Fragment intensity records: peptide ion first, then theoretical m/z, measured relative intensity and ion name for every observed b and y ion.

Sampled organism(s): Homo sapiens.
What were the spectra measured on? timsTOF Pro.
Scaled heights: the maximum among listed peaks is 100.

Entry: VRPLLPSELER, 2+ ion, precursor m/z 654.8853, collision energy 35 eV
256.177	49	b2+
304.162	34	y2+
417.246	42	y3+
466.314	48	b4+
546.288	6	y4+
579.398	48	b5+
633.320	27	y5+
676.450	41	b6+
730.373	33	y6+
763.482	34	b7+
843.457	82	y7+
892.525	28	b8+
956.541	26	y8+
1005.609	6	b9+
1053.594	100	y9+
1134.652	31	b10+

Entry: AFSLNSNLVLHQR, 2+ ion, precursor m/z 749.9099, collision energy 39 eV
219.113	19	b2+
303.178	29	y2+
306.145	22	b3+
419.229	15	b4+
440.236	28	y3+
533.272	20	b5+
553.320	100	y4+
620.304	18	b6+
652.389	38	y5+
765.473	19	y6+
847.431	18	b8+
879.516	18	y7+
946.499	3	b9+
966.548	16	y8+
1080.591	17	y9+
1193.675	4	y10+
1280.707	3	y11+

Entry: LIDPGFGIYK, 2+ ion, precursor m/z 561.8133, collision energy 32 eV
310.176	26	y2+
342.202	38	b3+
480.282	14	y4+
627.350	36	y5+
684.372	100	y6+
781.424	45	y7+
896.451	68	y8+
1009.535	19	y9+

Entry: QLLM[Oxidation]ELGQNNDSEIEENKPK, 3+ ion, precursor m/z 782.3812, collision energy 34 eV
242.150	77	b2+
355.234	60	b3+
372.698	46	y6++
429.240	82	y7++
486.303	55	y4+
502.269	45	b4+
594.791	93	y10++
615.346	13	y5+
631.312	13	b5+
708.834	75	y12++
744.389	100	y6+
744.396	29	b6+
772.863	51	y13++
801.374	69	y14++
801.417	47	b7+
857.473	31	y7+
857.916	82	y15++
922.437	48	y16++
986.515	39	y8+
995.955	69	y17++
1043.519	45	b9+
1052.497	47	y18++
1073.547	11	y9+
1188.574	26	y10+
1302.617	25	y11+
1416.660	48	y12+

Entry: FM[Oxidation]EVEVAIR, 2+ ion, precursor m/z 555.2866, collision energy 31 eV
288.203	20	y2+
295.111	33	b2+
359.240	37	y3+
424.154	61	b3+
458.309	23	y4+
523.222	22	b4+
587.351	67	y5+
652.265	20	b5+
686.420	44	y6+
751.333	7	b6+
815.462	100	y7+
822.370	8	b7+
962.498	8	y8+

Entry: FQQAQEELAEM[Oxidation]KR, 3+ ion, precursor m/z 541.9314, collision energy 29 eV
276.134	75	b2+
290.150	20	y4++
303.214	70	y2+
325.668	55	y5++
382.210	38	y6++
404.193	67	b3+
446.731	67	y7++
450.249	100	y3+
475.230	36	b4+
511.253	63	y8++
575.282	51	y9++
579.292	42	y4+
603.289	32	b5+
610.801	49	y10++
650.329	83	y5+
674.830	59	y11++
732.331	23	b6+
738.859	51	y12++
763.413	63	y6+
861.374	51	b7+
892.456	53	y7+
1021.498	17	y8+
1149.557	14	y9+

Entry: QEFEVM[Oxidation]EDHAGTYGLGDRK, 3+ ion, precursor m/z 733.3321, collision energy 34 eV
258.108	70	b2+
303.214	57	y2+
404.719	81	y7++
405.177	23	b3+
475.262	74	y4+
483.754	43	y9++
534.219	9	b4+
587.802	46	y11++
633.288	9	b5+
645.315	54	y12++
645.368	47	y6+
783.354	46	y14++
808.431	50	y7+
832.888	100	y15++
897.410	94	y16++
909.479	34	y8+
966.500	35	y9+
970.944	91	y17++
1037.537	47	y10+

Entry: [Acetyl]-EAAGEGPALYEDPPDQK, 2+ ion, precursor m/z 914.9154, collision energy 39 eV
243.098	22	b2+
275.171	35	y2+
314.135	37	b3+
371.156	100	b4+
390.198	32	y3+
487.251	24	y4+
500.199	26	b5+
557.220	15	b6+
584.304	85	y5+
654.273	6	b7+
699.331	21	y6+
725.310	39	b8+
828.373	26	y7+
838.394	25	b9+
991.437	50	y8+
1001.457	33	b10+
1104.521	18	y9+
1175.558	23	y10+
1245.527	24	b12+
1272.611	16	y11+
1329.632	17	y12+
1515.696	6	y14+

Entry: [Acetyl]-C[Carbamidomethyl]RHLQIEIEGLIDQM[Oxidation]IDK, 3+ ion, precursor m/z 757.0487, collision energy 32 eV
261.633	83	y4++
439.718	80	y7++
524.771	99	y9++
589.292	100	y10++
609.293	11	b4+
611.306	50	b9++
639.817	81	b10++
765.345	63	y6+
850.435	32	b6+
878.429	43	y7+
979.478	50	b7+
991.513	50	y8+
1048.534	56	y9+
1092.562	13	b8+
1177.577	28	y10+
1221.604	58	b9+

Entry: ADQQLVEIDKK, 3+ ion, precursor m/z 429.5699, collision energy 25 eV
275.208	95	y2+
315.130	77	b3+
390.235	76	y3+
443.188	75	b4+
503.319	100	y4+
556.273	36	b5+
632.361	80	y5+
731.430	73	y6+
844.514	93	y7+